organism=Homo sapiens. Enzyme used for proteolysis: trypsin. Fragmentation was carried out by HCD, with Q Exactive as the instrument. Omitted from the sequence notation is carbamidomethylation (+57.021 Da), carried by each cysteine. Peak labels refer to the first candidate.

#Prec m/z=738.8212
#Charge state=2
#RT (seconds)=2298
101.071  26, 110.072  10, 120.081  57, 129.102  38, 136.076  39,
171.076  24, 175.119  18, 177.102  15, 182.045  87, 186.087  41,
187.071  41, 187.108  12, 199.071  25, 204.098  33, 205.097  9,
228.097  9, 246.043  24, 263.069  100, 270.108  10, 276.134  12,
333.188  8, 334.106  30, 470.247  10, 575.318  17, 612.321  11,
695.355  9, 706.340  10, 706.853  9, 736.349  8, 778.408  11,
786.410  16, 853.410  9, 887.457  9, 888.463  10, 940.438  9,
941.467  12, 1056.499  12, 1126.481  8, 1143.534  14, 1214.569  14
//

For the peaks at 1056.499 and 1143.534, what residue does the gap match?
gap=87.035; residue=serine (S); residue mass=87.032

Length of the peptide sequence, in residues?
13 residues.

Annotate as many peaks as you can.
204.098  y2 +QG
778.408  y7
941.467  y8 +Y
1056.499  y9 +N(+0.98)
1143.534  y10 +S
1214.569  y11 +A
263.069  b2 +DM(+15.99)
334.106  b3 +A
1126.481  b10
186.087  y2-H2O
187.071  y2-NH3
199.071  b2-CH4SO
270.108  b3-CH4SO
177.102  int(GF-CO)
205.097  int(GF)
276.134  int(FQ)
101.071  imm. Q
120.081  imm. F
136.076  imm. Y

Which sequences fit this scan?
DM(+15.99)ASN(+0.98)YKELGFQG (0.99)

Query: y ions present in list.
y2, y7, y8, y9, y10 and y11.

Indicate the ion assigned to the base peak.
Peak m/z 263.069 -> b2: the first 2 residues (DM), charge 1+.